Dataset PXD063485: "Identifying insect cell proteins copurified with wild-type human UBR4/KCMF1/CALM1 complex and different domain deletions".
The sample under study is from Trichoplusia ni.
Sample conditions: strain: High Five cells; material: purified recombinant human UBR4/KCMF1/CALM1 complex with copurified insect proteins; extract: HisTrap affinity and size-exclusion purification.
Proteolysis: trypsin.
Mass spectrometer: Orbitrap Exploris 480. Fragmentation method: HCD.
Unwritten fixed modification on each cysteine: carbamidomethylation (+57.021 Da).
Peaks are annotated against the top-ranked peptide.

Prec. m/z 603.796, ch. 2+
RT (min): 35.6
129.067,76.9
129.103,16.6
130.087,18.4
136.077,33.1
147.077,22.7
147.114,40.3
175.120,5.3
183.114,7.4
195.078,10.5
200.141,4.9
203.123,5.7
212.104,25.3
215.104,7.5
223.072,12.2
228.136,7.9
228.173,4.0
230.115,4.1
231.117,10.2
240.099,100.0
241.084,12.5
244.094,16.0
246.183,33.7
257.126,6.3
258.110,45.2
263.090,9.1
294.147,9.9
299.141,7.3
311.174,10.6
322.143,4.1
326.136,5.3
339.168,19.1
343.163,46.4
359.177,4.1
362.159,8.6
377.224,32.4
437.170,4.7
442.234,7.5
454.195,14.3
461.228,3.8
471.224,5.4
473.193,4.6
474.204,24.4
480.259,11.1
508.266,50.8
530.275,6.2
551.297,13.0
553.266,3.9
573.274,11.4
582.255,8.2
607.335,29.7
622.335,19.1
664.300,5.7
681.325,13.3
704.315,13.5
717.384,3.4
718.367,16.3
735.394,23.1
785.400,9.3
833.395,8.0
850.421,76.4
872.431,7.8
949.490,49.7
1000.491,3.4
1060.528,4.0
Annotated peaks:
147.11  y1
246.18  y2
377.22  y3
508.27  y4
607.34  y5
735.39  y6
850.42  y7
949.49  y8
258.11  b2
129.10  y1-H2O
130.09  y1-NH3
228.17  y2-H2O
718.37  y6-NH3
833.40  y7-NH3
1060.53  y9-NH3
530.28  y9-H2O²⁺
240.10  b2-H2O
241.08  b2-NH3
339.17  b3-H2O
454.20  b4-H2O
582.26  b5-H2O
681.33  b6-H2O
230.12  a2
200.14  internal QV-CO
203.12  internal VM-CO
215.10  internal VD
228.14  internal QV
231.12  internal VM
244.09  internal DQ
263.09  internal MM
343.16  internal QVD
359.18  internal QVM
362.16  internal VMM
442.23  internal VDQV
461.23  internal VMMV
471.22  internal QVDQ
474.20  internal DQVM
Candidate: EQVDQVMMVK (prob. 99%)
Mods: none
Calculated mass: 1205.5784 Da
Explained intensity: 69%
Backbone bonds with an ion: 8 of 9
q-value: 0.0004
Residues whose order the peaks leave open: E1-Q2